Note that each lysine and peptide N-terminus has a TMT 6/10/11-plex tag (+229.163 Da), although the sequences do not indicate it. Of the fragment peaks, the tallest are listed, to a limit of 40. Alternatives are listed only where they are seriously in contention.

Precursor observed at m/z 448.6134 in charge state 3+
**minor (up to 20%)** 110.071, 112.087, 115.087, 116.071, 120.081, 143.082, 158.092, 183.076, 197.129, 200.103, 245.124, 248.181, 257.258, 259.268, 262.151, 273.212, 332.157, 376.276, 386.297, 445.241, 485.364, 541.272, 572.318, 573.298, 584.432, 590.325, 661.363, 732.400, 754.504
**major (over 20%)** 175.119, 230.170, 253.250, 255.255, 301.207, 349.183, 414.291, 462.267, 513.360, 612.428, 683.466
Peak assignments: 175.119: y1 +R, 262.151: y2 +S, 349.183: y3 +S, 462.267: y4 +L, 590.325: y5 +Q, 661.363: y6 +A, 732.400: y7 +A, 301.207: b1 +A, 414.291: b2 +I, 513.360: b3 +V, 612.428: b4 +V, 683.466: b5 +A, 754.504: b6 +A, 158.092: y1-NH3, 245.124: y2-NH3, 332.157: y3-NH3, 445.241: y4-NH3, 572.318: y5-H2O, 573.298: y5-NH3, 273.212: a1, 386.297: a2, 485.364: a3, 584.432: a4, 115.087: int AA-CO, 143.082: int AA, 200.103: int AQ, 112.087: imm R-NH3, 230.170: tag ion
Top candidate: AIVVAAQLSSR
Conf.: very strong, 99%
Competing matches: none
Mods: only the fixed ones; Theoretical neutral mass: 1342.8135 Da; Cleavages seen: 10 of 10; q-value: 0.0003; Order not fixed by the main ion series: none

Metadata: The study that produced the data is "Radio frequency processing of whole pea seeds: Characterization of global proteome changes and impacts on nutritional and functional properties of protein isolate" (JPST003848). In terms of species, the sample is from Lathyrus oleraceus subsp. oleraceus. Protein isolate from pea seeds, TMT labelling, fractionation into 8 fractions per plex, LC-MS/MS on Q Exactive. Recorded for this sample: material: seed protein isolate. The protein sample was treated with trypsin for digestion. Instrument of acquisition: Q Exactive.